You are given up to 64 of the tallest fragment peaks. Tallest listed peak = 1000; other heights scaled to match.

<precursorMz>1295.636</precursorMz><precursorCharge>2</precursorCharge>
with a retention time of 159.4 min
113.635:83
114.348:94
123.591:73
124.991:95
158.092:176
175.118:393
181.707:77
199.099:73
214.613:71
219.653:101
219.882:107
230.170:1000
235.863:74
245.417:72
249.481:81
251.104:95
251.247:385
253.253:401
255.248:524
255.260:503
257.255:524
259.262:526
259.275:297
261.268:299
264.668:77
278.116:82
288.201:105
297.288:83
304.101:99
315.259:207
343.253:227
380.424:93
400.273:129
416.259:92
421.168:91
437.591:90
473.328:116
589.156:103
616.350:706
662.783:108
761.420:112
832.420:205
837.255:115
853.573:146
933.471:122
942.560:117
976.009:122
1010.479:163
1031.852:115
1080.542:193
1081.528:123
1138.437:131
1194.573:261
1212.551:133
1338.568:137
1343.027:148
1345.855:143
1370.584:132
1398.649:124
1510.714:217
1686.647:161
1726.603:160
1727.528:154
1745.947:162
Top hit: [TMT6plex]-LGTDESTFNAIMASQSYEQLR [very high, 99%]
Chemical formula: C108[13C]4H177N28[15N]O39S; Calculated monoisotopic mass: 2589.2584 Da; Intensity explained: 38%; Cleavages seen: 13 of 20; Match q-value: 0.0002; Taxon: Mytilus galloprovincialis; Order taken from the database: T3-D4, E5-S6, A10-I11, S14-E18
Identified fragments: 158.092 [y1-NH3], 175.118 [y1], 230.170 [cleaved tag], 288.201 [y2], 315.259 [a1], 343.253 [b1], 400.273 [b2], 416.259 [y3], 421.168 [int YEQ], 473.328 [a3], 616.350 [b4], 832.420 [b6], 933.471 [b7], 1010.479 [y8], 1080.542 [b8], 1081.528 [y9], 1194.573 [b9], 1212.551 [y10], 1510.714 [y13]

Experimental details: Species: Mytilus galloprovincialis. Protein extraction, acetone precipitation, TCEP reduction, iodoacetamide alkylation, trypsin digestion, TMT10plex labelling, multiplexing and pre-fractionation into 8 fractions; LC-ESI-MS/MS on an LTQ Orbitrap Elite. Sample conditions: material: oocytes; multiplexed conditions: seawater control, DMSO 1.5 M, ethylene glycol 1.5 M, each cryoprotectant with flash freezing or monitored slow freezing; fraction: 5. Protein digestion was performed with trypsin. Data were collected on LTQ Orbitrap Elite.